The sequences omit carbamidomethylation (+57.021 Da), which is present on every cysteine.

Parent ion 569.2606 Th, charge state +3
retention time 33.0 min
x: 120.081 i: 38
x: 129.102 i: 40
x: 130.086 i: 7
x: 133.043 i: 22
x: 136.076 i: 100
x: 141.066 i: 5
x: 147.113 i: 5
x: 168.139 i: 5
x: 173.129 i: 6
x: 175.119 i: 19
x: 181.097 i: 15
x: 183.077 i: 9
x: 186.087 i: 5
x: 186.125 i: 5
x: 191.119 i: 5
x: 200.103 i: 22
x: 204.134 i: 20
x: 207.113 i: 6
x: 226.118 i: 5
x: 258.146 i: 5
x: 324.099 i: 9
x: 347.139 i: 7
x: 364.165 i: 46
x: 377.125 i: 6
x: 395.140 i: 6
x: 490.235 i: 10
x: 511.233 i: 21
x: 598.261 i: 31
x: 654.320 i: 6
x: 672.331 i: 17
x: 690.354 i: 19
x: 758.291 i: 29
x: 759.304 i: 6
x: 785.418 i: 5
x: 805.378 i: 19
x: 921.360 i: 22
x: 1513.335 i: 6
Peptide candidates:
1. AQEKNTLYCSFCGK 0.99
Mods: only the fixed ones
Intensity explained: 78%
Backbone bonds with an ion: 9 of 13
Measured neutral mass: 1704.760 Da
Order not shown by the fragments: A1-Q2, E3-T6
Fragment ions: 147.113 y1, 204.134 y2, 364.165 y3, 511.233 y4, 598.261 y5, 758.291 y6, 921.360 y7, 200.103 b2, 672.331 b6, 785.418 b7, 129.102 y1-H2O, 130.086 y1-NH3, 186.125 y2-H2O, 347.139 y3-NH3, 183.077 b2-NH3, 654.320 b6-H2O, 258.146 EK internal, 324.099 YC internal, 377.125 CSF-H2O internal, 395.140 CSF internal, 120.081 imm F, 133.043 imm C(cam), 136.076 imm Y

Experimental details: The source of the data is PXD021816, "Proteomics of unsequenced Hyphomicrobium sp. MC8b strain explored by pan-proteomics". The sample analysed here came from Hyphomicrobium sp. MC8b. Recorded for this sample: strain: MC8b; material: cells; medium: mineral minimal medium; time: exponential phase; genome: PRJEB40967. Proteins were proteolysed with trypsin. The mass spectrometer used for acquisition was Q Exactive HF.